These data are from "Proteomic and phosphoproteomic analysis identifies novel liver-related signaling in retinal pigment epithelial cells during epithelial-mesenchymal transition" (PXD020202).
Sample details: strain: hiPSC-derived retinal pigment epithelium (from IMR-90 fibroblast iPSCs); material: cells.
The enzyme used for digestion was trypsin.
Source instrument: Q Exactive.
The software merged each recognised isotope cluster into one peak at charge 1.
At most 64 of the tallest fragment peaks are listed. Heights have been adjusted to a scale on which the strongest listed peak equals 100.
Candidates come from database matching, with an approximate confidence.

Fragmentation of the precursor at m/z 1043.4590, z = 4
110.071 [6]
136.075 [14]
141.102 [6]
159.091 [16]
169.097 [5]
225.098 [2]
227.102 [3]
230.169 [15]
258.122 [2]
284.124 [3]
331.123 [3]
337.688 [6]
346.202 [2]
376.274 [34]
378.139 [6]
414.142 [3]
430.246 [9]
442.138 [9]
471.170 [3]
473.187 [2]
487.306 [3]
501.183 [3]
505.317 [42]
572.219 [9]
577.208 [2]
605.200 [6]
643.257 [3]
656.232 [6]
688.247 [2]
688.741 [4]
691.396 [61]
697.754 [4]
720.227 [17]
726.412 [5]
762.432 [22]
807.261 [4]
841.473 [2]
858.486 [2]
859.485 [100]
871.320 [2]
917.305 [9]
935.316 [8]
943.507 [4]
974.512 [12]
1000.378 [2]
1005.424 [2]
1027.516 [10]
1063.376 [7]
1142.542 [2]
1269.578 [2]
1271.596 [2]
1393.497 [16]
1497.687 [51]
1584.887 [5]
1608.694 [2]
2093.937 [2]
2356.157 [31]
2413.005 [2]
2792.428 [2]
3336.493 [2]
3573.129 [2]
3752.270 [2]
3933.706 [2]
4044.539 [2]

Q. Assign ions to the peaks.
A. 376.274 [y1 +K[TMT6plex]], 505.317 [y2 +E], 691.396 [y3 +W], 346.202 [y3^2], 762.432 [y4 +A], 859.485 [y5 +P], 430.246 [y5^2], 974.512 [y6 +D], 1584.887 [y11], 943.507 [y13^2 +WD], 2356.157 [y17], 442.138 [b3 +[Acetyl]-M[Oxidation]DH], 605.200 [b4 +Y], 720.227 [b5 +D], 807.261 [b6 +S], 935.316 [b7 +Q], 1063.376 [b8 +Q], 1393.497 [b11 +TND], 487.306 [y2-18], 337.688 [y3-17^2], 841.473 [y5-18], 378.139 [b3-64], 656.232 [b5-64], 871.320 [b7-64], 917.305 [b7-18], 688.247 [b11-18^2], 688.741 [b11-17^2], 414.142 [a3], 577.208 [a4], 141.102 [int PA-28], 169.097 [int PA], 227.102 [int PE], 258.122 [int AW], 284.124 [int DPA], 331.123 [int DSQ], 471.170 [int PEED], 110.071 [H immonium], 136.075 [Y immonium], 159.091 [W immonium], 230.169 [intact tag]

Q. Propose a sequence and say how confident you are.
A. [Acetyl]-M[Oxidation]DHYDSQQTNDYMQPEEDWDRDLLLDPAWEK[TMT6plex]
Match confidence: good
Alternative assignments: [Acetyl]-MDH[Oxidation]YDSQQTNDYMQPEEDWDRDLLLDPAWEK[TMT6plex] - speculative
The doubt is over which residue is modified.